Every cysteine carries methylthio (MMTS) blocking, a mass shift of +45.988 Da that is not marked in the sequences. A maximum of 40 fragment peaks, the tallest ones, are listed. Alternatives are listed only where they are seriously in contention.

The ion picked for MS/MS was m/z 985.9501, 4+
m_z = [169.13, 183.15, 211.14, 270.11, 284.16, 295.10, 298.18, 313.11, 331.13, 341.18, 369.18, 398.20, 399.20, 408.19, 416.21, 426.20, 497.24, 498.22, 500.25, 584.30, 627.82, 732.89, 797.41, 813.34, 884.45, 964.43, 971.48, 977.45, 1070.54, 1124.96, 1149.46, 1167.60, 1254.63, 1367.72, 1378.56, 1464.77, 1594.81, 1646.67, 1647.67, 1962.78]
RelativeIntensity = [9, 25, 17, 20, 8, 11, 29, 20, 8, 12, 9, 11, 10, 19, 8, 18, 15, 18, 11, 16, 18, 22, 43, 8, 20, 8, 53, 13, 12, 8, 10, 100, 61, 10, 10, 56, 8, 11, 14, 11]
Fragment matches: y3 +HDK at 399.20, y4 +T at 500.25, y7 +PSL at 797.41, y8 +S at 884.45, y9 +S at 971.48, y10 +V at 1070.54, y11 +P at 1167.60, y11 2+ at 584.30, y12 +S at 1254.63, y12 2+ at 627.82, y13 +I at 1367.72, y14 +P at 1464.77, y14 2+ at 732.89, b4 at 331.13, b24 2+ at 1124.96, b4-H2O at 313.11, b5-H2O at 426.20, b6-H2O at 497.24, b9-H2O at 813.34, b21-NH3 at 1962.78, int PI-CO at 183.15, int PI at 211.14, int PGD at 270.11, int SPV at 284.16, int PIS at 298.18, int PDGV at 369.18, int PDGVE at 498.22
Leading candidate: EGGSLANDSPGDGYHSGAGYSPDGVEPISPVSSPSLTHDK
Confidence: 90%
Formula: C167H250N46O65
Calculated mass: 3939.7671 Da
Mass error: +1.1 ppm
Intensity explained: 82%
Bonds covered: 12 of 39
Source protein: Nuclear receptor co-repressor 2 (Ncor2, F6SK53)
Protein's organism: Mus musculus
Measured neutral mass: 3939.771 Da
Residues the ladder does not order: E1-S4, L5-G24, V25-E26, P34-L36, H38-K40

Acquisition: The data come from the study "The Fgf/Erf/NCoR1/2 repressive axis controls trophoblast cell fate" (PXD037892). Biological source: Mus musculus. Sample details: strain: TSGFP trophoblast stem cell line; material: trophoblast stem cells; genotype: Tbl1x-3xFlag overexpression; treatment: PD0325901; dose: 3 µM; extract: anti-FLAG co-immunoprecipitation of nuclear extract, on-bead digest; method: Orbitrap Fusion Lumos. Proteolysis: trypsin. Fragmentation method: HCD.